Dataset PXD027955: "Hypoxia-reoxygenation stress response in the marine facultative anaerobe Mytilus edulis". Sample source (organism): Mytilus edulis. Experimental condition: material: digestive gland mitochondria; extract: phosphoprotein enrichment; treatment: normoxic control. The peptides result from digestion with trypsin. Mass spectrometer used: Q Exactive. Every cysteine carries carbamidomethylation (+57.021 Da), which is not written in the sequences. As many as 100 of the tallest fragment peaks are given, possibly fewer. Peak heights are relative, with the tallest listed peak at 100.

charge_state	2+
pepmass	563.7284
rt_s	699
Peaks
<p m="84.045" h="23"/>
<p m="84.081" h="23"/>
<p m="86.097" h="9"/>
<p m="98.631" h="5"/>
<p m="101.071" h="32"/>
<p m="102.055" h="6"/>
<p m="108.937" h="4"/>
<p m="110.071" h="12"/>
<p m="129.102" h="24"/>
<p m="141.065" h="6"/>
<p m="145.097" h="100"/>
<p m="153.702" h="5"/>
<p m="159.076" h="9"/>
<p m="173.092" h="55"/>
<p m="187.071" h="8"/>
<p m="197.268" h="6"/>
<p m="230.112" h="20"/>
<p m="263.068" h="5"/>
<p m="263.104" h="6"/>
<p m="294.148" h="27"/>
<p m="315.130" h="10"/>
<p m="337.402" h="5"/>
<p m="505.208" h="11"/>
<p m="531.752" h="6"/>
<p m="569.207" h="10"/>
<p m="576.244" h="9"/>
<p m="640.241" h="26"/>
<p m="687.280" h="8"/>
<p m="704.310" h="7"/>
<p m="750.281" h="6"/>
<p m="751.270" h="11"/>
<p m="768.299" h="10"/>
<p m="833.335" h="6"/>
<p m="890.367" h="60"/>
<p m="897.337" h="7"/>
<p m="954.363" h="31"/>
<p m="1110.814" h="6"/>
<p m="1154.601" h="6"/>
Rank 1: TAGEQACDM[+15.9949]K
Chance of being right: 0.99
Alternative assignments: none
Chemical formula: C42H71N13O19S2; Calculated mass: 1125.4431 Da; Precursor error: -0.7 ppm; Matched intensity: 84%; Backbone bonds with an ion: 6 of 9; From protein: ADPGK (MEDL_23858, A0A8S3RU46); Position in protein: 391-400; Precursor neutral mass: 1125.442 Da; Order not fixed by the main ion series: T1-A2, C7-D8, M9-K10
Matched peaks: 145.10 = a2, 890.37 = y8-CH4SO, 173.09 = b2, 101.07 = immonium Q, 954.36 = y8, 294.15 = y2, 640.24 = y5, 129.10 = y1-H2O, 84.08 = immonium K-NH3, 84.05 = immonium E-H2O, 230.11 = b3, 505.21 = y4-CH4SO, 751.27 = y6-NH3, 315.13 = int(GEQ), 768.30 = y6, 569.21 = y4, 159.08 = int(GE-CO), 576.24 = y5-CH4SO, 187.07 = int(GE), 897.34 = y7, 750.28 = y6-H2O, 102.06 = immonium E, 263.07 = int(DM[+15.9949])